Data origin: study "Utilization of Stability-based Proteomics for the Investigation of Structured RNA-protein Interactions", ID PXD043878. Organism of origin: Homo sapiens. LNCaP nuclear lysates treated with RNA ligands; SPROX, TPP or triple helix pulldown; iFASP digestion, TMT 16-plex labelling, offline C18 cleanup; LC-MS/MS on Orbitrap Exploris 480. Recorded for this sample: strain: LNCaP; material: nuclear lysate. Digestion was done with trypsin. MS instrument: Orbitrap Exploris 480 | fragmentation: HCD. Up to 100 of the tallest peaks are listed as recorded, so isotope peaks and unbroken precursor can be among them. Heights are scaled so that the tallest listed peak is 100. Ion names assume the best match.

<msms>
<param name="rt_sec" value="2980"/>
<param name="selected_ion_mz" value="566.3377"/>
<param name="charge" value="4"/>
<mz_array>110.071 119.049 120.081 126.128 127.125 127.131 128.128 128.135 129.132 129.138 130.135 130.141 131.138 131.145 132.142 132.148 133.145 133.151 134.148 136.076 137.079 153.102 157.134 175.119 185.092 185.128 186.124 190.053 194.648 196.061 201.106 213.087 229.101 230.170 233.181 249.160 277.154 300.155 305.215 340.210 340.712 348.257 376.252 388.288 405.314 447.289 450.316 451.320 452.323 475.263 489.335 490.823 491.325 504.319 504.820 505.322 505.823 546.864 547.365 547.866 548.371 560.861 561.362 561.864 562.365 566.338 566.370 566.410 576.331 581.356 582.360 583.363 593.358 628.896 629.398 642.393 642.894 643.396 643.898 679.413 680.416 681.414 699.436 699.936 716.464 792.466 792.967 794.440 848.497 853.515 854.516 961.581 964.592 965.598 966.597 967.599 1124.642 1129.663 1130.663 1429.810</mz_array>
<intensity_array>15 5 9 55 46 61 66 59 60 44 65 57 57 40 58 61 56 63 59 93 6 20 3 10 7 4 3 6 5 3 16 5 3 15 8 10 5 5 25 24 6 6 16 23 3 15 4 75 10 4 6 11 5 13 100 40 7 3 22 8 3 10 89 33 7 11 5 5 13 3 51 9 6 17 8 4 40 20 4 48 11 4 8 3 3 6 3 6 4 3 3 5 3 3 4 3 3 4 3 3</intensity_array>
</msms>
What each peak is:
tag reporter	126.13
tag reporter	127.13
tag reporter	127.13
tag reporter	128.13
tag reporter	128.14
tag reporter	129.13
tag reporter	129.14
tag reporter	130.14
tag reporter	130.14
tag reporter	131.14
tag reporter	131.15
tag reporter	132.14
tag reporter	132.15
tag reporter	133.15
tag reporter	133.15
tag reporter	134.15
imm(Y)	136.08
imm(Y) isotope	137.08
internal LA-CO	157.13
internal DP-CO	185.09
internal LA	185.13
internal PM-CO	201.11
internal DP	213.09
internal PM	229.10
internal LY-CO	249.16
internal LY	277.15
internal LAD	300.16
intact tag	305.22
y3²⁺	340.21
y3²⁺ isotope	340.71
a1	348.26
b1	376.25
b2	447.29
y1	451.32
y1 isotope	452.32
b4²⁺	504.82
b4²⁺ isotope	505.32
b4²⁺ 2nd isotope	505.82
b5²⁺	561.36
b5²⁺ isotope	561.86
b5²⁺ 2nd isotope	562.37
parent⁴⁺	566.34
b3	576.33
y2	582.36
y2 isotope	583.36
b6²⁺	642.89
b6²⁺ isotope	643.40
b6²⁺ 2nd isotope	643.90
y3	679.41
y3 isotope	680.42
y3 2nd isotope	681.41
b7²⁺	699.44
b7²⁺ isotope	699.94
b9²⁺	792.47
b9²⁺ isotope	792.97
y4	794.44
Best match: [+304.2071]-AAEK[+304.2071]LYLADPMK[+304.2071], 0.99
Modifications: a TMTpro tag on the N-terminus, a TMTpro tag on K4 and a TMTpro tag on K12; Formula: C85[13C]21H175N17[15N]6O27S; Calculated monoisotopic mass: 2261.3275 Da; Error: -2.6 ppm; Intensity explained: 85%; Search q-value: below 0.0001; Source protein: Signal recognition particle 9 kDa protein (SRP9, P49458); Species: Homo sapiens; Precursor neutral mass: 2261.322 Da; Order taken from the database: none